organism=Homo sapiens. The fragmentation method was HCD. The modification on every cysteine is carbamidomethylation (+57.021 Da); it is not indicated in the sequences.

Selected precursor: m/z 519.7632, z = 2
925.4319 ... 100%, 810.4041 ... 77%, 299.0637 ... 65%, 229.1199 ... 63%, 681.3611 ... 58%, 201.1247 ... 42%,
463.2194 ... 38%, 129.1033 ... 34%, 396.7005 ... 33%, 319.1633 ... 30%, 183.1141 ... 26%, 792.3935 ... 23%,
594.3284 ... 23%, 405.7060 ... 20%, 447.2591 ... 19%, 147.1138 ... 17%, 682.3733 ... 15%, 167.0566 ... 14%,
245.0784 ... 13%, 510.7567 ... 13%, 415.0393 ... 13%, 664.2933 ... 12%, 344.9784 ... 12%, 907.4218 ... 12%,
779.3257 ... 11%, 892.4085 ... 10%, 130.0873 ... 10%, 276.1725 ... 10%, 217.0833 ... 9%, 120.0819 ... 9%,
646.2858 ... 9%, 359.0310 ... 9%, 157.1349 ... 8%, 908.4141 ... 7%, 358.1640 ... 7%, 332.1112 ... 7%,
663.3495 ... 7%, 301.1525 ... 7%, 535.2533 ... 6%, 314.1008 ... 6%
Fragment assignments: imm. F at 120.08, y1-H2O at 129.10, y1-NH3 at 130.09, y1 at 147.11, a2 at 201.12, ES internal at 217.08, b2 at 229.12, DE internal at 245.08, FK internal at 276.17, y3-H2O at 301.15, DES-H2O internal at 314.10, y3 at 319.16, DES internal at 332.11, b3 at 358.16, y7-H2O^2 at 396.70, y7^2 at 405.71, y4 at 447.26, y8^2 at 463.22, precursor-H2O^2 at 510.76, y5 at 594.33, y6-H2O at 663.35, y6 at 681.36, y7-H2O at 792.39, y7 at 810.40, b8 at 892.41, y8-H2O at 907.42, y8-NH3 at 908.41, y8 at 925.43
Likeliest peptide: LDESFKGDK, probability 0.99
PTMs: none | Chemical formula: C45H71N11O17 | Calculated monoisotopic mass: 1037.5029 Da | Precursor error: +8.6 ppm | Bonds covered: 7 of 8 | Protein: Endoplasmic reticulum aminopeptidase 1 (ERAP1, Q9NZ08) | Position in protein: 818-826 | Observed mass: 1037.512 Da | Residues whose order the peaks leave open: G7-D8